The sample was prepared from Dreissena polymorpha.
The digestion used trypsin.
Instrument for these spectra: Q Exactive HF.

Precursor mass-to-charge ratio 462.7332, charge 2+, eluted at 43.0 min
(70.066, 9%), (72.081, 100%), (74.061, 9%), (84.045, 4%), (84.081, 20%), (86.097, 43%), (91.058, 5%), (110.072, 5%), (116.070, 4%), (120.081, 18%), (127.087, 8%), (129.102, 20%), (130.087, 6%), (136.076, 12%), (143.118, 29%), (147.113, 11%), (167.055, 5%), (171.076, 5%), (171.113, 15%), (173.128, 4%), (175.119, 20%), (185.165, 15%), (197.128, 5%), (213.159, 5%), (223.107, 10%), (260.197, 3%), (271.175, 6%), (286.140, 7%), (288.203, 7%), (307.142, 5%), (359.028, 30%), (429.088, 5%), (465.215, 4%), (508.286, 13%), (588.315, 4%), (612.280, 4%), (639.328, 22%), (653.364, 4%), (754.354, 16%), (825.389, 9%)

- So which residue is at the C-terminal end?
  That is arginine (R).

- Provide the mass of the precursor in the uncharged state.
  923.452 Da, i.e. (m/z − 1.00728) × 2.

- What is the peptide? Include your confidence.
  VADMGYLR
Estimated confidence: secure, 99%

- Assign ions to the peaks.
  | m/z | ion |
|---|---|
| 72.081 | immonium V |
| 86.097 | immonium L/I |
| 136.076 | immonium Y |
| 143.118 | a2 |
| 171.113 | b2 |
| 175.119 | y1 |
| 271.175 | y2-NH3 |
| 286.140 | b3 |
| 288.203 | y2 |
| 465.215 | internal-MGYL |
| 508.286 | y4 |
| 639.328 | y5 |
| 754.354 | y6 |
| 825.389 | y7 |

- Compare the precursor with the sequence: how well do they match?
  A theoretical m/z of 462.7340 puts the error at -1.8 ppm.

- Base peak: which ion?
  m/z 72.081 is immonium V: the immonium ion of valine.

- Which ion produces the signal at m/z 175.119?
  m/z 175.119 corresponds to y1, i.e. the last residue (R), charge 1+.

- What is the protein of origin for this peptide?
  DNA sliding clamp PCNA (DPMN_027015, A0A9D4LUG0), residues 241 to 248.